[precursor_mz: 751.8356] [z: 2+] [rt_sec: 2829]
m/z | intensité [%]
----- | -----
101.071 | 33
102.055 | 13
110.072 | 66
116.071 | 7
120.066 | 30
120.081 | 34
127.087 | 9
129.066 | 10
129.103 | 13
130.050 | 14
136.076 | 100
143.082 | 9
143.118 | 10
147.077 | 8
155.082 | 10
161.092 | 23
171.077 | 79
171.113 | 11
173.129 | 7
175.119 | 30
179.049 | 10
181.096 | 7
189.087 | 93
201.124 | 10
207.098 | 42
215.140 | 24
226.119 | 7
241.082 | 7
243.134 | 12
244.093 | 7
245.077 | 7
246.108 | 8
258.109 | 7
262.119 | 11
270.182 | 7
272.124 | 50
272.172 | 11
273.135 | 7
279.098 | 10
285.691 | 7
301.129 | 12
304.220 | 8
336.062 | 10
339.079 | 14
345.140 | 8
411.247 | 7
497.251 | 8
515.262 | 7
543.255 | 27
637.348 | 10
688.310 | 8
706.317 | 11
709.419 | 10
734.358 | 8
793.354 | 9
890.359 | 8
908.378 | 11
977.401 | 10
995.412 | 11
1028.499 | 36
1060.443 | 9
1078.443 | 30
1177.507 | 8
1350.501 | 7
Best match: ELYHYSDSTVTST
Match probability: 99%
Modifications: none
Monoisotopic mass: 1501.6573 Da
Precursor error: -0.4 ppm
Cleavages seen: 8 of 12
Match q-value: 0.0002
Source protein: Nidogen-2 (NID2, Q14112)
Protein positions: 668-680
Precursor neutral mass: 1501.657 Da
Specificity: one end was not made by the enzyme
Residues whose order the peaks leave open: E1-L2, Y3-H4, T9-T11
Ions assigned: 102.055 a1; 110.072 immonium H; 120.066 y1; 136.076 immonium Y; 173.129 int TV-CO; 189.087 y2-H2O; 201.124 int TV; 207.098 y2; 215.140 a2; 243.134 b2; 273.135 int YH-CO; 301.129 int YH; 515.262 a4; 543.255 b4; 688.310 b5-H2O; 706.317 b5; 793.354 b6; 890.359 b7-H2O; 908.378 b7; 977.401 b8-H2O; 995.412 b8; 1078.443 b9-H2O; 1177.507 b10-H2O

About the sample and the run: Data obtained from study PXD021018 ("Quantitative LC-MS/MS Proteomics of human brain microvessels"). Species: Homo sapiens. Sample conditions: material: brain microvessels; extract: tryptic peptides (FASP). The proteins had been digested by trypsin. Fragment spectra were generated by HCD and measured on Q Exactive HF.